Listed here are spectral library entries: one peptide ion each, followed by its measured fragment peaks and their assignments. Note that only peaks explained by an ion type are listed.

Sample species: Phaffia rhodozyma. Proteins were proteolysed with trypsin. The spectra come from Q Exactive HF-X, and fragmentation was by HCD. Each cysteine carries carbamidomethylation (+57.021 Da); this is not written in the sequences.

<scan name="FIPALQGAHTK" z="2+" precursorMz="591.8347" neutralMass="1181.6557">
<mass>461.76 233.16 922.51 129.10 147.11 110.07 754.42 120.08 452.75 130.09 513.28 825.46 261.16 282.18</mass>
<I>100 56 49 31 28 26 22 21 20 12 12 12 10 8</I>
<assignment>"y9++" "a2" "y9" "y1-H2O" "y1" "imm(H)" "y7" "imm(F)" "y9-H2O++" "y1-NH3" "y5" "y8" "b2" "int IPA"</assignment>
</scan>
Estimated confidence: 0.99

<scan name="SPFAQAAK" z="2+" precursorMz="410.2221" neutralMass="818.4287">
<mass>120.08 157.10 129.10 635.35 147.11 366.71 488.28 130.09 185.09 201.12</mass>
<I>100 29 27 23 20 19 16 14 12 6</I>
<assignment>"imm(F)" "a2" "y1-H2O" "y6" "y1" "y7++" "y5" "y1-NH3" "b2" "y2-NH3"</assignment>
</scan>
Estimated confidence: 0.98

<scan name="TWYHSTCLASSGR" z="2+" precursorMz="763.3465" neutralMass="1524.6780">
<mass>110.07 938.44 288.13 538.25 1075.49 175.12 851.40 260.14 619.78 1238.56 529.25 754.34 610.78 750.36 136.08 406.21 477.24</mass>
<I>100 93 55 55 46 41 31 30 29 25 22 20 15 15 14 11 10</I>
<assignment>"imm(H)" "y9" "b2" "y10++" "y10" "y1" "y8" "a2" "y11++" "y11" "y10-H2O++" "prec-H2O++" "y11-H2O++" "y7" "imm(Y)" "y4" "y5"</assignment>
</scan>
Estimated confidence: 0.99

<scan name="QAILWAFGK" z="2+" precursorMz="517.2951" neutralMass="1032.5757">
<mass>608.32 508.29 422.24 351.20 204.13 120.08 721.40 182.09 129.10 834.49 665.38 147.11 172.11 200.10 159.09 186.12 295.18 296.16 187.11 408.26 313.19 130.09 258.12 371.21 594.34 300.17 183.08 595.32 905.53 409.24 812.44 272.18</mass>
<I>100 86 84 79 73 67 55 50 47 35 34 32 30 29 27 23 23 23 22 20 18 16 15 15 14 13 12 11 9 8 8 8</I>
<assignment>"y5" "prec-H2O++" "y4" "y3" "y2" "imm(F)" "y6" "b2-H2O" "y1-H2O" "y7" "b6-H2O" "y1" "a2" "b2" "imm(W)" "y2-H2O" "b3-H2O" "b3-NH3" "y2-NH3" "b4-H2O" "b3" "y1-NH3" "int WA" "int LWA" "b5-H2O" "int LW" "b2-NH3" "b5-NH3" "y8" "b4-NH3" "b7-H2O" "int LW-CO"</assignment>
</scan>
Estimated confidence: 0.99

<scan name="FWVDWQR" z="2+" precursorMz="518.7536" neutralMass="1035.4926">
<mass>120.08 703.35 489.26 306.16 604.28 334.15 889.43 159.09 175.12 286.15 303.18 472.23</mass>
<I>100 80 43 37 31 23 17 17 15 5 4 4</I>
<assignment>"imm(F)" "y5" "y3" "a2" "y4" "b2" "y6" "imm(W)" "y1" "y2-NH3" "y2" "y3-NH3"</assignment>
</scan>
Estimated confidence: 0.99

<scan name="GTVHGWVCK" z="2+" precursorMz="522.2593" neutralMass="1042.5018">
<mass>393.69 307.14 110.07 649.31 129.10 786.37 147.11 130.09 737.38 638.30 133.04 513.25 480.23 240.13 443.22 159.08 406.21 367.21 395.20 289.13 610.31 592.29</mass>
<I>100 77 75 68 57 52 51 30 24 24 24 22 21 20 19 17 16 15 14 12 12 11</I>
<assignment>"y6++" "y2" "imm(H)" "y5" "y1-H2O" "y6" "y1" "y1-NH3" "b7" "b6" "imm(C(cam))" "prec-H2O++" "int VHGW" "b3-H2O" "y7++" "b2" "y3" "a4" "b4" "y2-H2O" "a6" "y4"</assignment>
</scan>
Estimated confidence: 0.99